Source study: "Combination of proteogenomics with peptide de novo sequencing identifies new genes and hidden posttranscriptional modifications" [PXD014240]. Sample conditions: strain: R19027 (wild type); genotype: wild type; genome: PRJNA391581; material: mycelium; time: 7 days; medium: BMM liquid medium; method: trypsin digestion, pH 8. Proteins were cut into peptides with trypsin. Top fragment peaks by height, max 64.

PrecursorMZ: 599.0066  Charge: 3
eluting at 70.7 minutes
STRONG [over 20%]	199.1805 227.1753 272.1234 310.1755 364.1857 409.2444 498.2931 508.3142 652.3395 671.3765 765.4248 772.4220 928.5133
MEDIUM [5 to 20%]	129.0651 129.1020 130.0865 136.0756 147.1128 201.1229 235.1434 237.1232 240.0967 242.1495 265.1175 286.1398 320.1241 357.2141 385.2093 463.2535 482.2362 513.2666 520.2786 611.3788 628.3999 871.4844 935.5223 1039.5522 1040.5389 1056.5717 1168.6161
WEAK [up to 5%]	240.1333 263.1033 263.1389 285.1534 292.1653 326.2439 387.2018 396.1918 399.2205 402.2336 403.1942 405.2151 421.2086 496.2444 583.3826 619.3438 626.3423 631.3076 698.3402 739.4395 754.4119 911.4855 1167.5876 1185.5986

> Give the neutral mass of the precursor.
In daltons, 1793.998, from (m/z − 1.00728) × 3.

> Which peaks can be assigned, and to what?
147.1128: y_1
310.1755: y_2
409.2444: y_3
508.3142: y_4
671.3765: y_5
772.4220: y_6
871.4844: y_7
928.5133: y_8
1056.5717: y_9
227.1753: b_2
326.2439: b_3
498.2931: b_5
611.3788: b_6
739.4395: b_7
129.1020: y_1-H2O
130.0865: y_1-NH3
292.1653: y_2-H2O
754.4119: y_6-H2O
911.4855: y_8-NH3
1039.5522: y_9-NH3
520.2786: y_9-NH3^2
199.1805: a_2
583.3826: a_6
201.1229: internal VT
235.1434: internal YV-CO
237.1232: internal TY-CO
242.1495: internal LQ
263.1389: internal YV
265.1175: internal TY
272.1234: internal VGD
285.1534: internal QGV
286.1398: internal GDL
364.1857: internal VTY
385.2093: internal IVGD
421.2086: internal GVTY
463.2535: internal VTYV
136.0756: immonium Y

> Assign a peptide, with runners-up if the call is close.
IIVGDLQQGVTYVVYK (confident, 99%)
Further peaks fit a co-eluting peptide: FDGILGLGYSR/2 at m/z 599.32, with b_2 263.1033, b_3 320.1241, y_4 482.2362, y_6 652.3395, y_7 765.4248